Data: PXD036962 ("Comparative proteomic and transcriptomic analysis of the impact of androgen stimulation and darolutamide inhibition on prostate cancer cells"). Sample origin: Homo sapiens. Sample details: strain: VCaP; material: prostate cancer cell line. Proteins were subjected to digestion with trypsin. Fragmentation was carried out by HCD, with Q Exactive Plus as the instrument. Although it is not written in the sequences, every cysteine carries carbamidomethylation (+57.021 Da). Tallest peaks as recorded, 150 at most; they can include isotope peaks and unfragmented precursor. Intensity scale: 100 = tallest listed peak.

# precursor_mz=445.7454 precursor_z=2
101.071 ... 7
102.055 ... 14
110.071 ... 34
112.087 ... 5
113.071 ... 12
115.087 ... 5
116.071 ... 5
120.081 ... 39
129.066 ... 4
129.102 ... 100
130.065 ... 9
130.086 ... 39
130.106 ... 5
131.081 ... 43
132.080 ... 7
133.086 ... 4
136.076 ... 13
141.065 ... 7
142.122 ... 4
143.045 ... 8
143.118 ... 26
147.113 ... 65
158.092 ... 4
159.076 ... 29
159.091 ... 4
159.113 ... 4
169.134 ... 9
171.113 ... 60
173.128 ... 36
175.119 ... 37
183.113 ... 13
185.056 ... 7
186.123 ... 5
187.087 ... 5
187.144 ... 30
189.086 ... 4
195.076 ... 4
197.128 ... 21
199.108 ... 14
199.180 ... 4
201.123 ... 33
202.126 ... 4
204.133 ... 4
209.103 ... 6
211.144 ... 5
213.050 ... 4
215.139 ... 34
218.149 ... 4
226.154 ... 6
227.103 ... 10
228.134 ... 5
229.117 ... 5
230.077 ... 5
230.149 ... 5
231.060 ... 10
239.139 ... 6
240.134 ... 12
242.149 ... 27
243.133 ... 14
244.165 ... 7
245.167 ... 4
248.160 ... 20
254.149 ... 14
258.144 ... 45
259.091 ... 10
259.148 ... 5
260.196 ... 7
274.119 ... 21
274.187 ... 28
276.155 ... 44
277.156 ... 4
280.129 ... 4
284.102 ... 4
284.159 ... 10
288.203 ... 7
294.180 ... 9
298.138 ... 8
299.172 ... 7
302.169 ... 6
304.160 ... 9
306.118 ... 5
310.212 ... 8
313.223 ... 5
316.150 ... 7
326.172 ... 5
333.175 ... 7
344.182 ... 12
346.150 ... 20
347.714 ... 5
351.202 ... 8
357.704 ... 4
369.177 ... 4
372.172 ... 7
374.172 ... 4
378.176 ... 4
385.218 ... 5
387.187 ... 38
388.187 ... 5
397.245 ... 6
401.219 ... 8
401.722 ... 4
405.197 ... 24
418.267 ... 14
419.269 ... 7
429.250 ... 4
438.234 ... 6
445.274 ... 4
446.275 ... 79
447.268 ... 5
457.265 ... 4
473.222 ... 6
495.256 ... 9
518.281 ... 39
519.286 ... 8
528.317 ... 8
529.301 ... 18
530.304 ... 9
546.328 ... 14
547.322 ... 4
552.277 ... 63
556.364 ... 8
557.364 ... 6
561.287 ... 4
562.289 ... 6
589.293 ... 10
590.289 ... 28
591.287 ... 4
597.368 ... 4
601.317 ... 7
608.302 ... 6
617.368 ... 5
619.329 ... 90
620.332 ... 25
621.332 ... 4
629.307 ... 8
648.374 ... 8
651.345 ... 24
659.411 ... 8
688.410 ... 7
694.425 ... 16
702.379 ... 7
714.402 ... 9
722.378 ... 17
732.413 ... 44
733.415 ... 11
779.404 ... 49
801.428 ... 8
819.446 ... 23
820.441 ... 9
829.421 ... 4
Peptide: ASLTLEEK
Assignment confidence: 99%
Share of listed intensity explained: 37%
Bonds covered: 7 of 7
From protein: SCY1-like protein 2 (SCYL2, Q6P3W7)
Location: 676-683
Precursor neutral mass: 889.476 Da
Residues whose order the peaks leave open: none
Peaks accounted for: 102.055 (Imm-E) | 129.102 (y1-18) | 130.086 (y1-17) | 130.106 (y1-18+i) | 131.081 (a2) | 141.065 (b2-18) | 147.113 (y1) | 159.076 (b2) | 244.165 (a3) | 254.149 (b3-18) | 258.144 (y2-18) | 259.148 (y2-18+i) | 276.155 (y2) | 277.156 (y2+i) | 284.159 (int. SLT-18) | 302.169 (int. SLT) | 326.172 (int. TLE-18) | 344.182 (int. TLE) | 357.704 (y6-18^2) | 387.187 (y3-18) | 388.187 (y3-18+i) | 401.219 (y7-18^2) | 401.722 (y7-18^2+i) | 405.197 (y3) | 457.265 (int. LTLE) | 473.222 (int. TLEE) | 518.281 (y4) | 519.286 (y4+i) | 601.317 (y5-18) | 619.329 (y5) | 620.332 (y5+i) | 621.332 (y5+2i) | 714.402 (y6-18) | 732.413 (y6) | 733.415 (y6+i) | 801.428 (y7-18) | 819.446 (y7)